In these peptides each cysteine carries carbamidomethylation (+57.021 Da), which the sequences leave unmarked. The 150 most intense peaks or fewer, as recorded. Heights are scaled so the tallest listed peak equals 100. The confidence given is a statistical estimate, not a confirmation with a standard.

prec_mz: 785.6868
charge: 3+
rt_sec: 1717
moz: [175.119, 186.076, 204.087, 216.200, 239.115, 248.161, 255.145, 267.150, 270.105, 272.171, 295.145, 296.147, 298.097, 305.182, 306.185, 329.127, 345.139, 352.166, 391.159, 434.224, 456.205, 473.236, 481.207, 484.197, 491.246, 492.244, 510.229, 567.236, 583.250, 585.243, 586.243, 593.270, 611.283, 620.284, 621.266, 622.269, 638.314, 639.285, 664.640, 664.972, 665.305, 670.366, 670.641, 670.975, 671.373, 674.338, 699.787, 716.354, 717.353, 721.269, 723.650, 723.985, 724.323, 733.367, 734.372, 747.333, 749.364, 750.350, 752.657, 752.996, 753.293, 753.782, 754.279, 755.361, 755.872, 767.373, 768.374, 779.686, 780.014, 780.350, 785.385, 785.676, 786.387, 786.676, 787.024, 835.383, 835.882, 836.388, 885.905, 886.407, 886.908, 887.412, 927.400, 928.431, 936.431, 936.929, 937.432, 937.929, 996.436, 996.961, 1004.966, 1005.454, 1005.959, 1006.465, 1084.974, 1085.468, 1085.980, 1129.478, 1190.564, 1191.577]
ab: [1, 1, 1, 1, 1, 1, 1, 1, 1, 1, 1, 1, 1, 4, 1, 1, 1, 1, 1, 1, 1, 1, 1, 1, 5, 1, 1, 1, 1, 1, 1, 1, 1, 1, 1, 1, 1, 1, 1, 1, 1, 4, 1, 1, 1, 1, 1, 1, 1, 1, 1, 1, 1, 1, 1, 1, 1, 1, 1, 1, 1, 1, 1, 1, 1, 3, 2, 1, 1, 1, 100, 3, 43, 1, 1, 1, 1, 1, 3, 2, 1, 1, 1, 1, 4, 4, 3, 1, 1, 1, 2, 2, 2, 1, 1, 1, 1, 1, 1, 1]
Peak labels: 175.119 -> y_1; 272.171 -> y_2; 620.284 -> y_5; 733.367 -> y_6; 1190.564 -> y_10; 755.361 -> y_12^2+; 835.383 -> y_13^2+; 885.905 -> y_14^2+; 936.431 -> y_15^2+; 1004.966 -> y_16^2+; 1084.974 -> y_17^2+; 723.650 -> y_17^3+; 484.197 -> b_4; 585.243 -> b_5; 583.250 -> b_9^2+; 255.145 -> y_2-NH3; 996.436 -> y_16-NH3^2+; 329.127 -> b_3-H2O; 567.236 -> b_5-H2O; 456.205 -> a_4; 779.686 -> precursor-H2O^3+; 586.243 -> b_5 iso1; 723.985 -> y_17^3+ iso1; 724.323 -> y_17^3+ iso2; 734.372 -> y_6 iso1; 835.882 -> y_13^2+ iso1; 836.388 -> y_13^2+ iso2; 886.407 -> y_14^2+ iso1; 886.908 -> y_14^2+ iso2; 887.412 -> y_14^2+ iso3; 936.929 -> y_15^2+ iso1; 937.432 -> y_15^2+ iso2; 937.929 -> y_15^2+ iso3; 1085.468 -> y_17^2+ iso1; 1191.577 -> y_10 iso1
Sequence: VSCHTTCYRPTCVISTCPR - firm, 99%
Modifications: only the fixed ones; Precursor mass error: -0.1 ppm; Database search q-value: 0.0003; Residues the ladder does not order: V1-S2, Y8-R9, P10-V13, S15-C17

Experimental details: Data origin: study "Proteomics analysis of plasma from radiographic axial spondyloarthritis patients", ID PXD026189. Sample source (organism): Homo sapiens. Conditions of this sample: material: depleted plasma; treatment: adalimumab; clinical group: axial spondyloarthritis, non-responder. The digestion used trypsin. The peptides were measured on Q Exactive HF.